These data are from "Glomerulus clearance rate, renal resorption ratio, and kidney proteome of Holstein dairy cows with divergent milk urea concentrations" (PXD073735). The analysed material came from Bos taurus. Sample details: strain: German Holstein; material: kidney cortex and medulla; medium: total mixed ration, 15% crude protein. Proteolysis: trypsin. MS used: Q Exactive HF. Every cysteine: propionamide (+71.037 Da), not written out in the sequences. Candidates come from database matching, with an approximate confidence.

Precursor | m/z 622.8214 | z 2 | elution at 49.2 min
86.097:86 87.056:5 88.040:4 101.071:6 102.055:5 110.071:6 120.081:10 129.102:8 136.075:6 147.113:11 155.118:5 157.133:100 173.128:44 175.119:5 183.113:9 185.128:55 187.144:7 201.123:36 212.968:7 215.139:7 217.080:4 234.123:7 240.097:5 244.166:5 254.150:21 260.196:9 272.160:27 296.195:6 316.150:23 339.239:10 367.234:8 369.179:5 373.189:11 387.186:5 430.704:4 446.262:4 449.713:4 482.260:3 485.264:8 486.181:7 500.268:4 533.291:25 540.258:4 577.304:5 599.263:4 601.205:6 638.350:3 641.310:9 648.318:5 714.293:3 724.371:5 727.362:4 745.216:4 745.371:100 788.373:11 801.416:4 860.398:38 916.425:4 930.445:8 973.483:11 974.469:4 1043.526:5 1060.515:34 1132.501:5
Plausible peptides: {"ALSLDPDSGELK": "99%"}
Formula: C53H89N13O21; Monoisotopic mass: 1243.6296 Da; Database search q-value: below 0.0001; From protein: Glycerate kinase (GLYCTK, Q2KJF7); Organism: Bos taurus
Fragment assignments:
86.097 86 imm(L/I)
87.056 5 unassigned
88.040 4 imm(D)
101.071 6 unassigned
102.055 5 imm(E)
110.071 6 unassigned
120.081 10 unassigned
129.102 8 y1-H2O
136.075 6 unassigned
147.113 11 y1
155.118 5 unassigned
157.133 100 a2
173.128 44 internal LS-CO
175.119 5 unassigned
183.113 9 internal LS-H2O
185.128 55 b2
187.144 7 unassigned
201.123 36 internal LS
212.968 7 unassigned
215.139 7 unassigned
217.080 4 unassigned
234.123 7 unassigned
240.097 5 unassigned
244.166 5 a3
254.150 21 b3-H2O
260.196 9 y2
272.160 27 b3
296.195 6 unassigned
316.150 23 y6-NH3²⁺
339.239 10 unassigned
367.234 8 b4-H2O
369.179 5 unassigned
373.189 11 y7²⁺
387.186 5 internal SGEL
430.704 4 y8²⁺
446.262 4 y4
449.713 4 unassigned
482.260 3 b5-H2O
485.264 8 unassigned
486.181 7 internal PDSGE
500.268 4 b5
533.291 25 y5
540.258 4 unassigned
577.304 5 unassigned
599.263 4 internal PDSGEL
601.205 6 unassigned
638.350 3 unassigned
641.310 9 unassigned
648.318 5 y6
714.293 3 unassigned
724.371 5 unassigned
727.362 4 y7-H2O
745.216 4 unassigned
745.371 100 y7
788.373 11 unassigned
801.416 4 unassigned
860.398 38 y8
916.425 4 unassigned
930.445 8 unassigned
973.483 11 y9
974.469 4 unassigned
1043.526 5 unassigned
1060.515 34 y10
1132.501 5 unassigned